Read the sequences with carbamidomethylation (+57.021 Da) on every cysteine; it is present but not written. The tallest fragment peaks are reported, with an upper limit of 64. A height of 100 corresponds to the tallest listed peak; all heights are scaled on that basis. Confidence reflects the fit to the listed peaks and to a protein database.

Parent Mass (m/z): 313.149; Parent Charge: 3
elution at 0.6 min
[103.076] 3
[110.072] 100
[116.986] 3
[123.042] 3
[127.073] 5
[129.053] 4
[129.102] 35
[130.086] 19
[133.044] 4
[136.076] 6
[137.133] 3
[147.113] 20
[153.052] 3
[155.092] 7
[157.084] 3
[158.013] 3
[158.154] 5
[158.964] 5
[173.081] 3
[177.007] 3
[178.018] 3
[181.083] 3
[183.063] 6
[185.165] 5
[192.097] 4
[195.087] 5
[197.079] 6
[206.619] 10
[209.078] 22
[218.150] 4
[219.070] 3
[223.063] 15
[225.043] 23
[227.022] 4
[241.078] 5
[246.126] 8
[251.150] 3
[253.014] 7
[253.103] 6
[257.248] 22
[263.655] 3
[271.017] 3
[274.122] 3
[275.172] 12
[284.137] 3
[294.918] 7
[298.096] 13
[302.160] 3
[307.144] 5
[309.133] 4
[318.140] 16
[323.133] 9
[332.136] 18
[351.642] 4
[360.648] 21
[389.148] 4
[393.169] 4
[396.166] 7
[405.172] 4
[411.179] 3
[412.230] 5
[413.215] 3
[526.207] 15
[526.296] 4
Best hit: HCLDHGAK
Est. probability: 99%
Other contenders: none in contention
Mods: only the fixed ones
Elemental formula: C38H60N14O12S
Calculated monoisotopic mass: 936.4236 Da
Share of listed intensity explained: 57%
Bonds covered: 6 of 7
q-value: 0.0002
Residues whose order the peaks leave open: H1-C2
Explained peaks: {"y1+": 147.113, "y2+": 218.150, "y3+": 275.172, "y4+": 412.230, "y4++": 206.619, "b2+": 298.096, "b3+": 411.179, "b4+": 526.207, "b5++": 332.136, "b6++": 360.648, "b7++": 396.166, "y1-H2O+": 129.102, "y1-NH3+": 130.086, "b3-H2O+": 393.169, "b5-H2O++": 323.133, "b6-H2O++": 351.642, "precursor-H2O+++": 307.144, "internal HG": 195.087, "internal CL-CO": 246.126, "internal CL": 274.122, "internal CLD": 389.148, "imm(H)": 110.072, "imm(C(cam))": 133.044}

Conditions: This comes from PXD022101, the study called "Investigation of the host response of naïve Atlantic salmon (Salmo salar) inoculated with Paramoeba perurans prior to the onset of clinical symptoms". The biological material was derived from Salmo salar. The enzyme used for digestion was trypsin. Data were collected with HCD fragmentation on Q Exactive.